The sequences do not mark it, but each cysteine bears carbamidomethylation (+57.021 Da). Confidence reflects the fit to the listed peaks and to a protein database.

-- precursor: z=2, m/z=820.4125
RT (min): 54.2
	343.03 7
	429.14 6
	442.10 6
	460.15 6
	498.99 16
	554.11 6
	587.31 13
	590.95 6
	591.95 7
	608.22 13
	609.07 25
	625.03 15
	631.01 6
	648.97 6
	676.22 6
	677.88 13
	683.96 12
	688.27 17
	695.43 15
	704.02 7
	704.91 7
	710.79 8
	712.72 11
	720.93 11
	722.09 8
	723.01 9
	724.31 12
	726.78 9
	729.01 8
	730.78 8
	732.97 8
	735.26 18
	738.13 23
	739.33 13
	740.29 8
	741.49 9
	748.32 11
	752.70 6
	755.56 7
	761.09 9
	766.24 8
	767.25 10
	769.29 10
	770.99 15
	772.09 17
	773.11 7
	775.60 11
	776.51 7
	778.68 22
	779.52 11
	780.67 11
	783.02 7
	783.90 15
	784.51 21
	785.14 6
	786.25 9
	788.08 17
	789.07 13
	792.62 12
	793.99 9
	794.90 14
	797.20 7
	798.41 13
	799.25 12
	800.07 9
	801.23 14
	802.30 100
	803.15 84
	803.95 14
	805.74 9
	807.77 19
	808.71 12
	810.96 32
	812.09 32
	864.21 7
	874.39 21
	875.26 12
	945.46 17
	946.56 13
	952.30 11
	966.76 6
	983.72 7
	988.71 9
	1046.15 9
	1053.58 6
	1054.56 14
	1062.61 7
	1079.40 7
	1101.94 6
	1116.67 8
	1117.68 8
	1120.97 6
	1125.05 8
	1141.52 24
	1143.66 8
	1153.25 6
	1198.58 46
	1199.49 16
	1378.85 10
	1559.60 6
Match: AVDGVGPVAWDNNVAR
Confidence: firm, 99%
Modifications: none; Elemental formula: C71H110N22O23; Precursor mass error: -0.6 ppm; Explained intensity: 19%; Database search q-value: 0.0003; Residues whose order the peaks leave open: A1-D3, P7-V8, D11-R16
Fragment ions: y6 at 688.27 | y7 at 874.39 | y8 at 945.46 | y10 at 1141.52 | y11 at 1198.58 | y13^2 at 677.88 | b4 at 343.03 | b8 at 695.43 | b9 at 766.24 | b9-H2O at 748.32 | parent-H2O^2 at 810.96 | y7 iso1 at 875.26 | y8 iso1 at 946.56 | y11 iso1 at 1199.49

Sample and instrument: Peptides were produced with trypsin as the protease. Spectra were acquired by CID fragmentation. Low-resolution MS/MS; allow 0.5 m/z on fragment masses.